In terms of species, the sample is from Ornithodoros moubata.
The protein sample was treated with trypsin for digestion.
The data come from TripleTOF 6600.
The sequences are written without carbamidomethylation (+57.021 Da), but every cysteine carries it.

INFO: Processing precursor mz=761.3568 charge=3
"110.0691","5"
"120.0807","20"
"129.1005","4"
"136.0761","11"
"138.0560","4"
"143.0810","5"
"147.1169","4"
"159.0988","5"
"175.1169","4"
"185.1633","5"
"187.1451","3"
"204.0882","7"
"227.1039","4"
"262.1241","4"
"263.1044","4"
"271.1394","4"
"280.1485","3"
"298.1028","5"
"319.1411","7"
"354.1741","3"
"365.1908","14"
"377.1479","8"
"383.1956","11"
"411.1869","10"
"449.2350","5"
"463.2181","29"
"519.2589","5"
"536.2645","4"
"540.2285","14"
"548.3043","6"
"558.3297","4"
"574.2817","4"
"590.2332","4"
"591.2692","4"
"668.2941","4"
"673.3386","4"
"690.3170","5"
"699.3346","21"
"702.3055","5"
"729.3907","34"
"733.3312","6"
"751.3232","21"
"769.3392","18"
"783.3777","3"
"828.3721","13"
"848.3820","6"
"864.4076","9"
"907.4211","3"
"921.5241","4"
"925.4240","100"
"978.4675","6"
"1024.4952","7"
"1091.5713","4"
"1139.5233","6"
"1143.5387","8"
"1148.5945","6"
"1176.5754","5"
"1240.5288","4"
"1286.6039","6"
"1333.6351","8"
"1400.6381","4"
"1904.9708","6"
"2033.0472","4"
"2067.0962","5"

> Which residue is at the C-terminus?
Lysine, written K.

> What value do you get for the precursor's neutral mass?
Multiplying (m/z − 1.00728) by 3 gives a neutral mass of 2281.049 Da.

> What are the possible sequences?
#1 [-17.0265]-QGELEQTLNFDVPEYSGSSAK (prob. 99%)

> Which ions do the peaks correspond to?
- immonium F, 120.0807
- immonium Y, 136.0761
- int(PE), 227.1039
- int(FD), 263.1044
- b3, 298.1028
- int(NFD), 377.1479
- a4, 383.1956
- b4, 411.1869
- y5, 449.2350
- y9^2+, 463.2181
- y6, 536.2645
- b5, 540.2285
- b6, 668.2941
- y7, 699.3346
- b7-H2O, 751.3232
- b7, 769.3392
- y8, 828.3721
- b8-H2O, 864.4076
- y9-H2O, 907.4211
- y9, 925.4240
- b9-H2O, 978.4675
- y10, 1024.4952
- y11, 1139.5233
- b10, 1143.5387
- b11-H2O, 1240.5288
- y12, 1286.6039
- y13, 1400.6381